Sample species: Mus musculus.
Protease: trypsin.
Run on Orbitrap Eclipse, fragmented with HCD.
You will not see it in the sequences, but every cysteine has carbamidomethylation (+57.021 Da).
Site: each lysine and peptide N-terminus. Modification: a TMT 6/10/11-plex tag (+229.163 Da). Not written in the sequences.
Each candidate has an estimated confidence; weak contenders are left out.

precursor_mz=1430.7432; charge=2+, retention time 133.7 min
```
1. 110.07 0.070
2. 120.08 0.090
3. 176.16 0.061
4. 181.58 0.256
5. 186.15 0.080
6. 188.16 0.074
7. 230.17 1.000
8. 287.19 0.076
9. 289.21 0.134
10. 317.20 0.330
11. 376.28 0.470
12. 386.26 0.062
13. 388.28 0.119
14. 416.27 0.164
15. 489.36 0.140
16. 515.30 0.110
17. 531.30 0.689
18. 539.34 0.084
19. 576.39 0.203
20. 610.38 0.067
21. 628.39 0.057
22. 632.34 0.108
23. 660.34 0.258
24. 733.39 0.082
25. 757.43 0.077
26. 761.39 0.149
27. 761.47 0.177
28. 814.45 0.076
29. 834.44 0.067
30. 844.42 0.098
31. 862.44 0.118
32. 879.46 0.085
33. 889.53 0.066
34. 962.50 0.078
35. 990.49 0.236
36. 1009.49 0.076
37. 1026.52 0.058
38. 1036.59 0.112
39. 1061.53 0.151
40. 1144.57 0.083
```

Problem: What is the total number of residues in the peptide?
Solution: Length: 22 residues.

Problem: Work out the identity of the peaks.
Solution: 120.08 -> immonium F, 230.17 -> tag ion, 289.21 -> a1, 317.20 -> b1, 376.28 -> y1, 388.28 -> a2, 416.27 -> b2, 489.36 -> y2, 531.30 -> b3, 576.39 -> y3, 632.34 -> a4, 660.34 -> b4, 733.39 -> a5, 761.39 -> b5, 761.47 -> y5, 834.44 -> a6, 844.42 -> b6-H2O, 862.44 -> b6, 889.53 -> y6, 962.50 -> a7, 990.49 -> b7, 1036.59 -> y7, 1061.53 -> b8, 1144.57 -> b9-CH4SO

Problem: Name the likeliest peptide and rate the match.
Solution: SVDETTQAM[+15.9949]AFDGIIFQGQSLK (confidence 99%)

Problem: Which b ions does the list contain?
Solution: b1, b2, b3, b4, b5, b6, b7 and b8.

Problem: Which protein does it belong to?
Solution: Splicing factor U2AF 65 kDa subunit (U2af2, P26369), residues 204 to 225.

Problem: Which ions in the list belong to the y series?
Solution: y1, y2, y3, y5, y6 and y7.